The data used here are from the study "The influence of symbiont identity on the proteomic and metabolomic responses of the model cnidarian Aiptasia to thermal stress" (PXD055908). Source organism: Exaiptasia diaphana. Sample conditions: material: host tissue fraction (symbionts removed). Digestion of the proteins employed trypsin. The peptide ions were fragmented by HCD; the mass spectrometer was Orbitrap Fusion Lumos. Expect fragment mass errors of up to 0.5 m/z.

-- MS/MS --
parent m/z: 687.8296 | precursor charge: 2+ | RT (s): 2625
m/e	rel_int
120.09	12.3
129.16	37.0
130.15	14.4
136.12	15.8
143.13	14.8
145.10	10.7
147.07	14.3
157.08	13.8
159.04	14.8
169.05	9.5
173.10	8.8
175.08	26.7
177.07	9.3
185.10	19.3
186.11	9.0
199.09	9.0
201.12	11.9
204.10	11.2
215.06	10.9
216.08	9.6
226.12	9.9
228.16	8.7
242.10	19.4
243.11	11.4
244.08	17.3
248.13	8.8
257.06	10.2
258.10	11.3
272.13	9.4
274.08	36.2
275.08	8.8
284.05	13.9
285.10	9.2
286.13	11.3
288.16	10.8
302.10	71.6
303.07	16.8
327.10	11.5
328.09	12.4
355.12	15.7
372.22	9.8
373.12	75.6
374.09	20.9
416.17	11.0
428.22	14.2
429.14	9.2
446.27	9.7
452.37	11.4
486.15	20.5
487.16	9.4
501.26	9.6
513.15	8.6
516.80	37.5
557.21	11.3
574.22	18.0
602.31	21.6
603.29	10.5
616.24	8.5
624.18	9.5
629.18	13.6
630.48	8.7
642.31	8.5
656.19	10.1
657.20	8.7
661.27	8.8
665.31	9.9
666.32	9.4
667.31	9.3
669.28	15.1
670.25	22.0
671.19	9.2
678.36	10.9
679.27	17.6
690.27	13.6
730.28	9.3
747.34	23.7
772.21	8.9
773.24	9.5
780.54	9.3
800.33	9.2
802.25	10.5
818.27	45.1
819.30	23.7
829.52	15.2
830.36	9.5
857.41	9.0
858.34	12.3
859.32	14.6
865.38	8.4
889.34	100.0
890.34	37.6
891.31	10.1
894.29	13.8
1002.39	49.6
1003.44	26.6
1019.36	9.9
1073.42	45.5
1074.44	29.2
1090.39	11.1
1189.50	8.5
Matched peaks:
| m/z | ion |
|---|---|
| 145.10 | a1 |
| 157.08 | y1-18 |
| 173.10 | b1 |
| 175.08 | y1 |
| 274.08 | a2 |
| 284.05 | b2-18 |
| 302.10 | b2 |
| 355.12 | b3-18 |
| 373.12 | b3 |
| 374.09 | b3 isotope |
| 416.17 | y3 |
| 486.15 | b4 |
| 557.21 | b5 |
| 602.31 | y5 |
| 603.29 | y5 isotope |
| 773.24 | b7 |
| 818.27 | y7 |
| 819.30 | y7 isotope |
| 889.34 | y8 |
| 890.34 | y8 isotope |
| 1002.39 | y9 |
| 1003.44 | y9 isotope |
| 1073.42 | y10 |
| 1074.44 | y10 isotope |
Interpretation: (cam)-DEALAESGELQR, probability 30%; or D(cam)EALAESGELQR, probability 25%; or DE(cam)ALAESGELQR, probability 15%; or anything else, probability 30%
Positional isomers that this scan does not fully resolve.